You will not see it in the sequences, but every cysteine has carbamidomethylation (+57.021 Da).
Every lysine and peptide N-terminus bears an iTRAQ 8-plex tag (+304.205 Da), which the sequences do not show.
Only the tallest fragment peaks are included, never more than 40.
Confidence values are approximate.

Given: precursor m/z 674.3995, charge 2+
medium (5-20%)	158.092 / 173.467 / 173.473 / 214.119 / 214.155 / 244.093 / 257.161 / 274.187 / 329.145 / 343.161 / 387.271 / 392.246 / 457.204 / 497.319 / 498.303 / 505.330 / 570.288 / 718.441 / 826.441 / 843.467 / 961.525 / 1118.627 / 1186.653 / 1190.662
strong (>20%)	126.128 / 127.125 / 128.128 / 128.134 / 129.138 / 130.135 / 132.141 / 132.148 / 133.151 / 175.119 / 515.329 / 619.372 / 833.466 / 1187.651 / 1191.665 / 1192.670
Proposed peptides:
  SINVDQIVR (0.99)
Modifications: only the fixed ones | Molecular formula: C51[13C]7H102N17[15N]O18 | Calculated mass: 1346.7825 Da | Error: +1.5 ppm | Bonds covered: 8 of 8 | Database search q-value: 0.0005 | From protein: mRNA cap guanine-N(7) methyltransferase (ABD1, P32783) | Location: 115-123 | Taxon: Saccharomyces cerevisiae | Neutral mass: 1346.784 Da | Residues the ladder does not order: none
Peaks accounted for: 158.092 -> y1-17; 175.119 -> y1; 257.161 -> y2-17; 274.187 -> y2; 329.145 -> int NVD; 343.161 -> int VDQ; 387.271 -> y3; 392.246 -> b1; 457.204 -> int NVDQ; 497.319 -> y4-18; 498.303 -> y4-17; 505.330 -> b2; 515.329 -> y4; 619.372 -> b3; 718.441 -> b4; 826.441 -> y7-17; 833.466 -> b5; 843.467 -> y7; 961.525 -> b6

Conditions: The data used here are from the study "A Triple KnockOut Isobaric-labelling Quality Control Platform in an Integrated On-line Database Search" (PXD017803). The sample analysed here came from Saccharomyces cerevisiae. enzyme=trypsin. Fragmented by HCD.